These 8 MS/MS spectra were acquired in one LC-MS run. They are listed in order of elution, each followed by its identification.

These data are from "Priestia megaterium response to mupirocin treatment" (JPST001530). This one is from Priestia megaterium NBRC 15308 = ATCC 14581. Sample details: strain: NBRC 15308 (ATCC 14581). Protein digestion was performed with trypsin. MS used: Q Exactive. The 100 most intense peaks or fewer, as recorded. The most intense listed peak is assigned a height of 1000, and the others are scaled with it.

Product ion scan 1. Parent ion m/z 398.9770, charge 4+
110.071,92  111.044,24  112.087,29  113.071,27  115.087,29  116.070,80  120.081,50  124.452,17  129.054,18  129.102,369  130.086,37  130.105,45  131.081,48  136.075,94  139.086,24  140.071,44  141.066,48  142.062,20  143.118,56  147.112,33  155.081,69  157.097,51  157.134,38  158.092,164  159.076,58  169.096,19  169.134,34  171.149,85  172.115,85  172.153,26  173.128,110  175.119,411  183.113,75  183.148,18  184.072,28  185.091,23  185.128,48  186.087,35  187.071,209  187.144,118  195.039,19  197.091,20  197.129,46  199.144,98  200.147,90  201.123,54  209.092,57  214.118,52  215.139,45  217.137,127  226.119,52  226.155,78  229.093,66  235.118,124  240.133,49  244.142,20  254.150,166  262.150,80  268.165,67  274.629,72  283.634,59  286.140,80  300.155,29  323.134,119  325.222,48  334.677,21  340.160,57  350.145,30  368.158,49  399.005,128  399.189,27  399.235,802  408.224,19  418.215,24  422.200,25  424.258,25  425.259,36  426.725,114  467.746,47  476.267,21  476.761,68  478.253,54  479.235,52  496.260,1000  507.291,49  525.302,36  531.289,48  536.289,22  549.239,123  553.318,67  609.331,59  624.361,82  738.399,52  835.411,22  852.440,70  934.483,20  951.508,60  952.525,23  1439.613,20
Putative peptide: VGTLATVVNNKPHSR [firm, 99%]
Modified residues: none
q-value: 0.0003
Taxon: Priestia megaterium
Marked peaks: [(110.071, "imm. H"), (112.087, "imm. R-NH3"), (129.102, "a2"), (130.105, "a2+i"), (131.081, "int. GT-CO"), (139.086, "b2-H2O"), (141.066, "int. GT-H2O"), (157.097, "b2"), (157.134, "int. LA-CO"), (158.092, "y1-NH3"), (159.076, "int. GT"), (171.149, "int. VV-CO"), (172.153, "int. VV-CO+i"), (173.128, "int. TV-CO"), (175.119, "y1"), (183.113, "int. TV-H2O"), (185.128, "int. LA"), (187.144, "int. TL-CO"), (197.129, "int. TL-H2O"), (199.144, "int. VV"), (201.123, "int. TV"), (214.118, "int. VN"), (215.139, "int. TL"), (226.155, "int. KP"), (229.093, "int. NN"), (235.118, "int. PH"), (240.133, "b3-H2O"), (244.142, "y2-H2O"), (262.150, "y2"), (408.224, "y11^3"), (418.215, "y7-NH3^2"), (424.258, "b5-H2O"), (426.725, "y7^2"), (467.746, "y8-NH3^2"), (478.253, "y4-H2O"), (479.235, "y4-NH3"), (496.260, "y4"), (525.302, "b6-H2O"), (624.361, "y5"), (738.399, "y6"), (835.411, "y7-NH3"), (852.440, "y7"), (934.483, "y8-NH3"), (951.508, "y8")]

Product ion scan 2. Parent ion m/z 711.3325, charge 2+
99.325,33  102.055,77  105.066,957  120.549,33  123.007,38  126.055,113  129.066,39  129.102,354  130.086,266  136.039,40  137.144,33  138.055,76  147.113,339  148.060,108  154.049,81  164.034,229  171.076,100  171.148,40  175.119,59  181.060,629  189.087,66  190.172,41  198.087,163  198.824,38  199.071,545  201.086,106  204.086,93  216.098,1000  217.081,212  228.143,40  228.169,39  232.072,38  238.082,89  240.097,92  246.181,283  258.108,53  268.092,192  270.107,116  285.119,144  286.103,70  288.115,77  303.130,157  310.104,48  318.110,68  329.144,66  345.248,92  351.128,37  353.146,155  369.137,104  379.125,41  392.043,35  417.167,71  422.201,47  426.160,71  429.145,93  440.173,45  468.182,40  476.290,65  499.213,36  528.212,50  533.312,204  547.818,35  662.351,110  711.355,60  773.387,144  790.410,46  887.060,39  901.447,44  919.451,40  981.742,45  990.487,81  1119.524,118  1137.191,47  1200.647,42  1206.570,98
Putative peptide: SQSEAEQEGMVVK [firm, 99%]
Modified residues: none
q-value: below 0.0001
Taxon: Priestia megaterium
Marked peaks: [(102.055, "imm. E"), (129.102, "y1-H2O"), (130.086, "y1-NH3"), (147.113, "y1"), (189.087, "int. SE-CO"), (198.087, "b2-H2O"), (199.071, "b2-NH3"), (201.086, "int. EA"), (216.098, "b2"), (217.081, "int. SE"), (228.169, "y2-H2O"), (240.097, "int. EQ-H2O"), (246.181, "y2"), (258.108, "int. EQ"), (285.119, "b3-H2O"), (286.103, "b3-NH3"), (303.130, "b3"), (318.110, "int. EGM"), (329.144, "int. AEQ"), (345.248, "y3"), (476.290, "y4"), (533.312, "y5"), (662.351, "y6"), (773.387, "y7-NH3"), (790.410, "y7"), (901.447, "y8-H2O"), (919.451, "y8"), (990.487, "y9"), (1119.524, "y10"), (1206.570, "y11")]

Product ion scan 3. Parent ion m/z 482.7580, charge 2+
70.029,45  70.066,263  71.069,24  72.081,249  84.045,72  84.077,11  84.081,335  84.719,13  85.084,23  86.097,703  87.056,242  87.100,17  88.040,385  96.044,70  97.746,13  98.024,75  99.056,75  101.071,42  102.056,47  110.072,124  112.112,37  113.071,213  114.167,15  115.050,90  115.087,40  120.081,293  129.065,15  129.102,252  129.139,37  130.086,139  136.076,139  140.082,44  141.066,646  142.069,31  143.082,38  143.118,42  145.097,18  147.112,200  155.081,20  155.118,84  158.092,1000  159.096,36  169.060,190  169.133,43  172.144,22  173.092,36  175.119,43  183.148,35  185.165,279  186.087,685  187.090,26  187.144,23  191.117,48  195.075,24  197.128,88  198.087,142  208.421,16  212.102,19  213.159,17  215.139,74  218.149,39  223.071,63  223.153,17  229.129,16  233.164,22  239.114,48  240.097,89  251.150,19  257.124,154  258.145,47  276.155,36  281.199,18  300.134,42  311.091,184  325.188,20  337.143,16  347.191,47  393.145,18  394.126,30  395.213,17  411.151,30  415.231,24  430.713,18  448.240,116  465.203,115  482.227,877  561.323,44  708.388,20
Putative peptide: NAAFLTAEK [firm, 99%]
Modified residues: none
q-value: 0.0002
Taxon: Priestia megaterium
Marked peaks: [(84.045, "imm. E-H2O"), (84.081, "imm. K-NH3"), (85.084, "imm. K-NH3+i"), (86.097, "imm. L/I"), (87.056, "a1"), (87.100, "imm. L/I+i"), (102.056, "imm. E"), (115.087, "int. AA-CO"), (120.081, "imm. F"), (129.102, "y1-H2O"), (130.086, "y1-NH3"), (143.082, "int. AA"), (145.097, "int. TA-CO"), (147.112, "y1"), (155.081, "int. TA-H2O"), (158.092, "a2"), (159.096, "a2+i"), (169.060, "b2-NH3"), (173.092, "int. TA"), (186.087, "b2"), (187.090, "b2+i"), (187.144, "int. LT-CO"), (197.128, "int. LT-H2O"), (215.139, "int. LT"), (229.129, "a3"), (239.114, "b3-H2O"), (240.097, "b3-NH3"), (257.124, "b3"), (258.145, "y2-H2O"), (276.155, "y2"), (347.191, "y3"), (448.240, "y4"), (561.323, "y5"), (708.388, "y6")]

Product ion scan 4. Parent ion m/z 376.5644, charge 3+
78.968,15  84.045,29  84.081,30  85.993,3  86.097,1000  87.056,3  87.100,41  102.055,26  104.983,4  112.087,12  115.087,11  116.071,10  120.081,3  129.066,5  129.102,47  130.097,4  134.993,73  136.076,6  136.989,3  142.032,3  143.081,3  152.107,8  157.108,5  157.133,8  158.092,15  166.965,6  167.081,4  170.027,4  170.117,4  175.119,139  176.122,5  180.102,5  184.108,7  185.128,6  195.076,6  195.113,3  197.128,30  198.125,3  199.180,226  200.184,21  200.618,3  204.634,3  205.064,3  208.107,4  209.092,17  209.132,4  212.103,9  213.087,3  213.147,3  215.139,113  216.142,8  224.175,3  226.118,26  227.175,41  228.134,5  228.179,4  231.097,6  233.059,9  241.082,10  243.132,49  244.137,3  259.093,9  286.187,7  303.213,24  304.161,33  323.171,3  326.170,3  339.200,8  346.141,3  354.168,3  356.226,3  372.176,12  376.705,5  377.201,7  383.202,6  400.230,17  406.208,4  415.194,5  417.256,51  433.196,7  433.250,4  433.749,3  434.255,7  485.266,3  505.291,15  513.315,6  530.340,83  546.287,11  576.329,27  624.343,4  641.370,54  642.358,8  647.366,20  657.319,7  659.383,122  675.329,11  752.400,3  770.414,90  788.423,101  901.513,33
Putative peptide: ILLEEINKR [firm, 99%]
Modified residues: none
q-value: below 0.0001
Taxon: Priestia megaterium
Marked peaks: [(84.045, "imm. E-H2O"), (84.081, "imm. K-NH3"), (86.097, "imm. L/I"), (87.056, "imm. N"), (87.100, "imm. L/I+i"), (102.055, "imm. E"), (112.087, "imm. R-NH3"), (157.108, "y1-H2O"), (158.092, "y1-NH3"), (175.119, "y1"), (176.122, "y1+i"), (199.180, "a2"), (200.184, "a2+i"), (200.618, "y3-NH3^2"), (209.132, "y3^2"), (215.139, "int. LE-CO"), (216.142, "int. LE-CO+i"), (227.175, "b2"), (228.134, "int. IN"), (228.179, "b2+i"), (231.097, "int. EE-CO"), (241.082, "int. EE-H2O"), (243.132, "int. LE"), (244.137, "int. LE+i"), (259.093, "int. EE"), (286.187, "y2-NH3"), (303.213, "y2"), (354.168, "int. LEE-H2O"), (356.226, "int. INK"), (372.176, "int. LEE"), (400.230, "y3-NH3"), (417.256, "y3"), (513.315, "y4-NH3"), (530.340, "y4"), (641.370, "y5-H2O"), (642.358, "y5-NH3"), (659.383, "y5"), (770.414, "y6-H2O"), (788.423, "y6"), (901.513, "y7")]

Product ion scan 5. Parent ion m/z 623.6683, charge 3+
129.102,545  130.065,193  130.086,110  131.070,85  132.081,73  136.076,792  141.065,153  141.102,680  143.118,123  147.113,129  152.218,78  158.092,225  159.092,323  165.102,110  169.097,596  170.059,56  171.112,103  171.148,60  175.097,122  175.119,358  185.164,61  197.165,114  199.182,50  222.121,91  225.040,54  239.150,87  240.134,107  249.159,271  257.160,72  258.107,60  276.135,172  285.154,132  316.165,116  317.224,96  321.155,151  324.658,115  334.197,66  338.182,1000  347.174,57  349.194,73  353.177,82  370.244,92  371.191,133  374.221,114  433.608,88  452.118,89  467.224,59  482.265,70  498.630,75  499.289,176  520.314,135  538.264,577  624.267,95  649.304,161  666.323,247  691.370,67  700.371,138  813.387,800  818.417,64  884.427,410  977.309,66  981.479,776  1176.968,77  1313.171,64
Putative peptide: YIKQELLPAFQAEYR [firm, 99%]
Modified residues: none
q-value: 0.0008
Taxon: Priestia megaterium
Marked peaks: [(136.076, "imm. Y"), (141.102, "int. PA-CO"), (158.092, "y1-NH3"), (169.097, "int. PA"), (175.119, "y1"), (249.159, "a2"), (257.160, "int. KQ"), (258.107, "int. QE"), (276.135, "int. FQ"), (316.165, "int. PAF"), (321.155, "y2-NH3"), (324.658, "y5-H2O^2"), (338.182, "y2"), (347.174, "int. AFQ"), (370.244, "int. IKQ"), (371.191, "int. QEL"), (467.224, "y3"), (499.289, "int. IKQE"), (538.264, "y4"), (666.323, "y5"), (813.387, "y6"), (884.427, "y7"), (981.479, "y8")]

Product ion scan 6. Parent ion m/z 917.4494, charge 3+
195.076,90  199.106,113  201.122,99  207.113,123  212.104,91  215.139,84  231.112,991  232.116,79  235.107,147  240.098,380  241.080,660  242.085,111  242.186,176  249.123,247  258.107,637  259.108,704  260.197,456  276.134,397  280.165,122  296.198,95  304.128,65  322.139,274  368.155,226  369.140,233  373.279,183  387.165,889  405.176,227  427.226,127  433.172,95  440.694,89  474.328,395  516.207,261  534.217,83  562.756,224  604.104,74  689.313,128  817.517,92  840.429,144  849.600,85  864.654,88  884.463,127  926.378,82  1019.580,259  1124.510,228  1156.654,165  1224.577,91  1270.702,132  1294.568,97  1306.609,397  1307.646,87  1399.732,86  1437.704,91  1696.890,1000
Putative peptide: EFQEQSAYAPTVENHSDMLVTLLK [good, 95%]
Modified residues: none
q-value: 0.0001
Taxon: Priestia megaterium
Marked peaks: [(199.106, "int. PT"), (201.122, "int. TV"), (207.113, "int. AY-CO"), (215.139, "int. TL"), (235.107, "int. AY"), (240.098, "int. QE-H2O"), (242.186, "y2-H2O"), (249.123, "a2"), (258.107, "int. QE"), (259.108, "b2-H2O"), (260.197, "y2"), (276.134, "int. FQ"), (304.128, "int. SAY-H2O"), (322.139, "int. SAY"), (373.279, "y3"), (387.165, "b3-H2O"), (405.176, "b3"), (474.328, "y4"), (516.207, "b4-H2O"), (534.217, "b4"), (817.517, "y7"), (840.429, "y15-NH3^2"), (884.463, "y16^2"), (1019.580, "y9"), (1399.732, "y12"), (1696.890, "y15")]

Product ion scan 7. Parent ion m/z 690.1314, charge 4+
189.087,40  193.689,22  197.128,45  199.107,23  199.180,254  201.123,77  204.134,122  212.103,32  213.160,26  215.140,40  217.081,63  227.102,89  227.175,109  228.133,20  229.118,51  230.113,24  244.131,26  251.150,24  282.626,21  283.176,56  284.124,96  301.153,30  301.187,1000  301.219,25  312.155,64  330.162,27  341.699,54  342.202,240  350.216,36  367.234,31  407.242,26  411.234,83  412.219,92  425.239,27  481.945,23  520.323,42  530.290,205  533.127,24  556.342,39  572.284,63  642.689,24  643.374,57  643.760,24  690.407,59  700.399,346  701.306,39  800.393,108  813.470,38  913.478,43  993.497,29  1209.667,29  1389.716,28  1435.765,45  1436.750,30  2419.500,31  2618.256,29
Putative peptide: LLDLTSEEQGIVHIIGPELGLTQPGK [good, 90%]
Modified residues: none
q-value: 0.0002
Taxon: Priestia megaterium
Marked peaks: [(189.087, "int. TS"), (197.128, "int. LT-H2O"), (199.107, "int. PE-CO"), (199.180, "a2"), (201.123, "int. LD-CO"), (204.134, "y2"), (212.103, "int. TQ-H2O"), (213.160, "int. IV"), (215.140, "int. LT"), (217.081, "int. SE"), (227.102, "int. PE"), (227.175, "b2"), (229.118, "int. LD"), (230.113, "int. TQ"), (251.150, "int. HI"), (283.176, "y3-H2O"), (284.124, "int. GPE"), (301.187, "y3"), (341.699, "y7-H2O^2"), (342.202, "b3"), (350.216, "int. IVH"), (407.242, "y8^2"), (411.234, "y4-H2O"), (412.219, "y4-NH3"), (530.290, "y5"), (556.342, "b5"), (643.374, "b6"), (700.399, "y7"), (813.470, "y8"), (1209.667, "y12"), (1435.765, "b13")]

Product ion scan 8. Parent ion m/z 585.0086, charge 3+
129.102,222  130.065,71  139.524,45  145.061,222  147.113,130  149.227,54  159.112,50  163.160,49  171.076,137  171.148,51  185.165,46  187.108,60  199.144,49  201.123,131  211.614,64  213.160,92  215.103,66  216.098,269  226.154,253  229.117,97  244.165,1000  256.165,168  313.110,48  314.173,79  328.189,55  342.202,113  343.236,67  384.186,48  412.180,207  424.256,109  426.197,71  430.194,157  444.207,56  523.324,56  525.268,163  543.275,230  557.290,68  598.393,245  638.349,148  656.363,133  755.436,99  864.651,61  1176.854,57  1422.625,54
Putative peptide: SGAVDIIVVDSVAALVPK [firm, 99%]
Modified residues: none
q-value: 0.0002
Marked peaks: [(129.102, "y1-H2O"), (145.061, "b2"), (147.113, "y1"), (159.112, "int. SV-CO"), (171.148, "int. VV-CO"), (185.165, "int. IV-CO"), (187.108, "int. SV"), (199.144, "int. VV"), (201.123, "int. DI-CO"), (213.160, "int. IV"), (215.103, "int. VD"), (216.098, "b3"), (226.154, "y2-H2O"), (229.117, "int. DI"), (244.165, "y2"), (256.165, "int. AAL"), (314.173, "int. VVD"), (328.189, "int. VDI"), (342.202, "int. DII"), (343.236, "y3"), (412.180, "b5-H2O"), (430.194, "b5"), (525.268, "b6-H2O"), (543.275, "b6"), (598.393, "y6"), (638.349, "b7-H2O"), (656.363, "b7"), (755.436, "b8")]